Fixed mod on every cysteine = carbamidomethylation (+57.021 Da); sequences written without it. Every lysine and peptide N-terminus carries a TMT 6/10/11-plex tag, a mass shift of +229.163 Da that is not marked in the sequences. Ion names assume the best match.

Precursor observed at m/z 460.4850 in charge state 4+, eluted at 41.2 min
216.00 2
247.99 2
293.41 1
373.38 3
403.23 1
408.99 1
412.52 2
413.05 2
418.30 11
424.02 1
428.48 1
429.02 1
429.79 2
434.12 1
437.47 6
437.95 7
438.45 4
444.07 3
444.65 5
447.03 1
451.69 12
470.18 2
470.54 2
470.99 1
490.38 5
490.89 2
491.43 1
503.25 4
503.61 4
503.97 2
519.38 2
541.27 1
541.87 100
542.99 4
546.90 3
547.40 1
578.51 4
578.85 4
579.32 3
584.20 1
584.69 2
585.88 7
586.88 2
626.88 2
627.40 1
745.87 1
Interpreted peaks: none made
Interpretation: none found
Precursor neutral mass: 1837.911 Da

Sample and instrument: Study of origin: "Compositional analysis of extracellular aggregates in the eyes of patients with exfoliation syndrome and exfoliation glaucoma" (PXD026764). Taxon: Homo sapiens. The sample: material: lens capsule; fraction: 23% acetonitrile elution step. Proteins were digested with trypsin. Acquired on Orbitrap Fusion with CID. Low-resolution MS/MS; allow 0.5 m/z on fragment masses.